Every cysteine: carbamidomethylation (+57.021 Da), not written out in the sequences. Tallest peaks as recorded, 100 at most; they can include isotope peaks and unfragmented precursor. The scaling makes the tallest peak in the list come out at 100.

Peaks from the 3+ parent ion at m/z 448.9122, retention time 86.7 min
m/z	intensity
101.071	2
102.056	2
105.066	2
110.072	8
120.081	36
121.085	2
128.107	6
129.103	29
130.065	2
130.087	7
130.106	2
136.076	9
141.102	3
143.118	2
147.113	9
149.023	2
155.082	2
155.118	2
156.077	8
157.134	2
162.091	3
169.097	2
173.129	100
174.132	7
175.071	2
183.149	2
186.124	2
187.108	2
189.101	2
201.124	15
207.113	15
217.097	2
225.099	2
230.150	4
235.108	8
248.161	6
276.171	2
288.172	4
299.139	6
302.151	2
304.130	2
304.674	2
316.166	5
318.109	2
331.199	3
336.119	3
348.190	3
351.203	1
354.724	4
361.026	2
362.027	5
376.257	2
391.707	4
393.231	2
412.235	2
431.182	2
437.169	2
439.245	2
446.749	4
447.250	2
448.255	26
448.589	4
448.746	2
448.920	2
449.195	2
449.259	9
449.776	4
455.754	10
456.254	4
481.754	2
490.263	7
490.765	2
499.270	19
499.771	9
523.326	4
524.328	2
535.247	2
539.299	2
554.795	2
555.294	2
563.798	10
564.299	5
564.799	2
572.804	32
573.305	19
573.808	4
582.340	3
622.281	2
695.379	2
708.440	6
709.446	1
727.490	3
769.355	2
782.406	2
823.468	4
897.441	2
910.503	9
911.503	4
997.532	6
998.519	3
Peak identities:
ion	m/z
y_1	147.113
y_2	248.161
y_3	376.257
y_4	523.326
y_6	708.440
y_6^2	354.724
y_7	823.468
y_7^2	412.235
y_8	910.503
y_8^2	455.754
y_9	997.532
y_9^2	499.270
y_10^2	572.804
b_2	201.124
b_3	348.190
y_1-H2O	129.103
y_1-NH3	130.087
y_2-H2O	230.150
y_8-H2O^2	446.749
y_9-H2O^2	490.263
y_10-H2O^2	563.798
a_2	173.129
SS internal	175.071
GK internal	186.124
FS-CO internal	207.113
FS-H2O internal	217.097
FS internal	235.108
KF internal	276.171
FSSD internal	437.169
imm(F)	120.081
imm(F) M+1	121.085
y_1-H2O M+1	130.106
a_2 M+1	174.132
y_8-H2O^2 M+1	447.250
y_8^2 M+1	456.254
y_9-H2O^2 M+1	490.765
y_9^2 M+1	499.771
y_4 M+1	524.328
y_10-H2O^2 M+1	564.299
y_10-H2O^2 M+2	564.799
y_10^2 M+1	573.305
y_10^2 M+2	573.808
y_6 M+1	709.446
y_8 M+1	911.503
Proposed peptide: SIFSSDGKFKTK
ID confidence: 99%
Monoisotopic mass: 1343.7085 Da
Mass error: +4.6 ppm
From protein: Tripartite motif-containing protein 2 (TRIM2, Q9C040)
Location: 558-569
Species: Homo sapiens
Order taken from the database: S1-I2, G7-K8

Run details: Material from Homo sapiens was analysed. Conditions of this sample: material: glioblastoma cell line cells. Peptides were fragmented with HCD.